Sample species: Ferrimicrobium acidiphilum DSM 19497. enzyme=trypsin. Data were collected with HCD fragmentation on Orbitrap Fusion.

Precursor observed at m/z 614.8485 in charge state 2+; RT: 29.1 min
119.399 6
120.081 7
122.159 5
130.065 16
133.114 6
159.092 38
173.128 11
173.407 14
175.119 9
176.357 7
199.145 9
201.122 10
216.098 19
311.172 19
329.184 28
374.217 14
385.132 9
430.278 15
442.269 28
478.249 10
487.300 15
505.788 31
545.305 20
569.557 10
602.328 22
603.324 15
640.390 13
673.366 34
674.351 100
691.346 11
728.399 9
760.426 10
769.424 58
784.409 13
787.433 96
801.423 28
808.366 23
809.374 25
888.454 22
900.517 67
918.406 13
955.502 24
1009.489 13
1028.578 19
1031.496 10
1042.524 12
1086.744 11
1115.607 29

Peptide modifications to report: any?
No modifications to list.

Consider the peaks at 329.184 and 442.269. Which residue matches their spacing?
The match is leucine or isoleucine (L/I): gap 113.085, residue mass 113.084.

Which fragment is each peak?
175.119 → y1
430.278 → y4
545.305 → y5
674.351 → y6
787.433 → y7
900.517 → y8
1028.578 → y9
1115.607 → y10
201.122 → b2
329.184 → b3
442.269 → b4
955.502 → b9
769.424 → y7-H2O
505.788 → y9-H2O++
311.172 → b3-H2O
173.128 → a2
199.145 → VV internal
216.098 → SQ internal

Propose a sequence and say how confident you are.
ISQLIEDGVVR (near certain)